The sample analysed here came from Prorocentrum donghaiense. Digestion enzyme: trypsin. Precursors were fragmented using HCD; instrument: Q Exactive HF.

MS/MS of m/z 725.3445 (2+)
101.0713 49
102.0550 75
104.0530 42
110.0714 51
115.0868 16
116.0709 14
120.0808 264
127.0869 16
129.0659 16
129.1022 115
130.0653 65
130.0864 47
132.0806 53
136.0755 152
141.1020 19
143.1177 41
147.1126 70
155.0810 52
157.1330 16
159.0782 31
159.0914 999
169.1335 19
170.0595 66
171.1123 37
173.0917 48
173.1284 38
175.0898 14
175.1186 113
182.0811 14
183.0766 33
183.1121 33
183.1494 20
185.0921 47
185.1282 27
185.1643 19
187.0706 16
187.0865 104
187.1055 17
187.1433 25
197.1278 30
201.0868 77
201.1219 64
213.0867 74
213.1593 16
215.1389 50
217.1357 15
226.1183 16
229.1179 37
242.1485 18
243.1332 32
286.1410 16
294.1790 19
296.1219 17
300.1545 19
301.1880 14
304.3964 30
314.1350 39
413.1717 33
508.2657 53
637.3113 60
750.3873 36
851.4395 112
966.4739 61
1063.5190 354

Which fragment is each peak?
159.09 is W immonium, 1063.52 is y8+, 120.08 is F immonium, 175.12 is y1+, 851.44 is y6+, 201.09 is b2+, 102.06 is a1+, 213.09 is PD internal, 966.47 is y7+, 637.31 is y4+, 508.27 is y3+, 215.14 is TI internal, 173.09 is a2+, 185.09 is PD-CO internal, 314.14 is PDT internal, 750.39 is y5+, 183.08 is b2-H2O+, 243.13 is IE internal, 197.13 is TI-H2O internal, 187.14 is TI-CO internal, 296.12 is PDT-H2O internal

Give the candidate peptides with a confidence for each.
EAWPDTIEWFR [0.99]

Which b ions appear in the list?
b2.

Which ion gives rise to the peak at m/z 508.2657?
What appears at m/z 508.2657 is y3+, namely the last 3 residues (WFR), charge 1+.

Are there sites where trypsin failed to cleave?
No.